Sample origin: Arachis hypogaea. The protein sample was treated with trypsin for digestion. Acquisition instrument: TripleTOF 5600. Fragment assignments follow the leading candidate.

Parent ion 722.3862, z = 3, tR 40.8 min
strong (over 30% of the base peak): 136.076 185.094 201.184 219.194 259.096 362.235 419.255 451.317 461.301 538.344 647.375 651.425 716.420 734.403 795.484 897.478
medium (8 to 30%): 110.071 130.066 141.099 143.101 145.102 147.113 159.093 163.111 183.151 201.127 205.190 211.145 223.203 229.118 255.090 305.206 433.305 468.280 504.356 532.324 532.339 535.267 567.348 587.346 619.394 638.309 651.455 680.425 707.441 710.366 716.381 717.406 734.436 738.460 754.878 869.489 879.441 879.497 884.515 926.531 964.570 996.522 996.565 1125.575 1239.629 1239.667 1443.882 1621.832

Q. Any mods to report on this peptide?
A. Yes. To be listed: an iTRAQ 8-plex tag on the N-terminus and an iTRAQ 8-plex tag on K15.

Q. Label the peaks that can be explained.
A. 538.344 -> y2 | 461.301 -> b2 | 451.317 -> y1 | 136.076 -> imm Y | 897.478 -> b5 | 362.235 -> b1 | 795.484 -> y5 | 734.403 -> b4 | 651.425 -> y3 | 647.375 -> b3 | 1125.575 -> b7 | 996.565 -> b6 | 716.381 -> y11++ | 433.305 -> a2 | 1239.629 -> b9 | 229.118 -> internal VE | 159.093 -> imm W | 619.394 -> a3 | 738.460 -> y4 | 926.531 -> y6

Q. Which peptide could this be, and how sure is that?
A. (itraq8)-GVWSYVEGGMGSISK(itraq8)
How sure: 0.99
Alternatives: nothing close

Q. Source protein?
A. Pyridine nucleotide-disulfide oxidoreductase domain-containing protein 2 (Ahy_B08g090142, A0A444XZL2), residues 259 to 273.